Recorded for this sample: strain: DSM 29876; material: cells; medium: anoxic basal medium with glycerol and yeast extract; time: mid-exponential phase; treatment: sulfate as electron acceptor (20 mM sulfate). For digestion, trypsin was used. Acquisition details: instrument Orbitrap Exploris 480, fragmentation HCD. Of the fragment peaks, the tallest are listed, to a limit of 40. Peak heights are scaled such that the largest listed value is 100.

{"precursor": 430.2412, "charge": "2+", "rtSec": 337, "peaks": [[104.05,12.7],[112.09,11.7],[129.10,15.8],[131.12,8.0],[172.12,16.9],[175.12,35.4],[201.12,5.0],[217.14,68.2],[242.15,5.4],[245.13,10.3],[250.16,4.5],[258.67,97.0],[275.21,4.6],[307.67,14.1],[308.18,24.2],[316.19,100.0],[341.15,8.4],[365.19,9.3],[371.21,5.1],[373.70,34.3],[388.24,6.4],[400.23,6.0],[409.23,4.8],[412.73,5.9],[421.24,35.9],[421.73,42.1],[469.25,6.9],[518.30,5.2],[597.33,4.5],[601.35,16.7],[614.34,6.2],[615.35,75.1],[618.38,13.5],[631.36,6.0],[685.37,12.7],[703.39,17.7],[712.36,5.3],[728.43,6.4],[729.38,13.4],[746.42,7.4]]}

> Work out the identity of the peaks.
615.35 = y5, 217.14 = a2, 421.73 = precursor-NH3++, 421.24 = precursor-H2O++, 308.18 = y5++, 129.10 = y1-H2O, 104.05 = imm(M), 245.13 = b2, 341.15 = PNE internal, 728.43 = y6, 518.30 = y4, 275.21 = y2

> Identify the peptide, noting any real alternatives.
MLPNEKK (confidence 0.95)

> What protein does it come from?
Dihydroorotate dehydrogenase (pyrD, A0A8S0WQT4), residues 1 to 7.

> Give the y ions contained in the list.
y2, y4, y5 and y6.